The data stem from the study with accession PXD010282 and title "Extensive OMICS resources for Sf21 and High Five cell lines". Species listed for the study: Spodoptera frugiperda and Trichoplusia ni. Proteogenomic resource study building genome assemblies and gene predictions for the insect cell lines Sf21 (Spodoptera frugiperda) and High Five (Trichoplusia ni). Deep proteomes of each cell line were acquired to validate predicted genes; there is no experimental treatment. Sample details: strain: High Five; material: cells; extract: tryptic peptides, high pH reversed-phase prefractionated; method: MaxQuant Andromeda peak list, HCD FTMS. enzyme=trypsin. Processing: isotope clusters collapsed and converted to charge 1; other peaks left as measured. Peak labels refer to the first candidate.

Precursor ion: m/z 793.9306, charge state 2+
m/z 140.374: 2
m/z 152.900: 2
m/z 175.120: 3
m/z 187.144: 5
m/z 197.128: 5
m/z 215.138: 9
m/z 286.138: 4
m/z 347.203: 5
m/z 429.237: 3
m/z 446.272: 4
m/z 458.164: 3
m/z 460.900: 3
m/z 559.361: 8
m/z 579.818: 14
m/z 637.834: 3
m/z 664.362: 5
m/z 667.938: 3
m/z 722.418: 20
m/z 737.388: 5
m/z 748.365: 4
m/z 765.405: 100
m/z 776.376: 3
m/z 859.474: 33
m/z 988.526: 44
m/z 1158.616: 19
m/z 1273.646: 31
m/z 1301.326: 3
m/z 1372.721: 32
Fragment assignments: [(175.120, "y1 +R"), (347.203, "y3 +AT"), (446.272, "y4 +V"), (559.361, "y5 +L"), (722.418, "y6 +Y"), (859.474, "y7 +H"), (988.526, "y8 +E"), (1158.616, "y10 +GI"), (579.818, "y10 2+"), (1273.646, "y11 +D"), (1372.721, "y12 +V"), (737.388, "y13 2+ +T"), (215.138, "b2 +LT"), (429.237, "b4 +VD"), (197.128, "b2-H2O"), (187.144, "a2"), (286.138, "internal-DGI")]
Rank 1: LTVDGIEHYLVATR (confident, 99%)
Chemical formula: C71H115N19O22 | Calculated monoisotopic mass: 1585.8464 Da | Precursor neutral mass: 1585.847 Da | Order taken from the database: G5-I6, A12-T13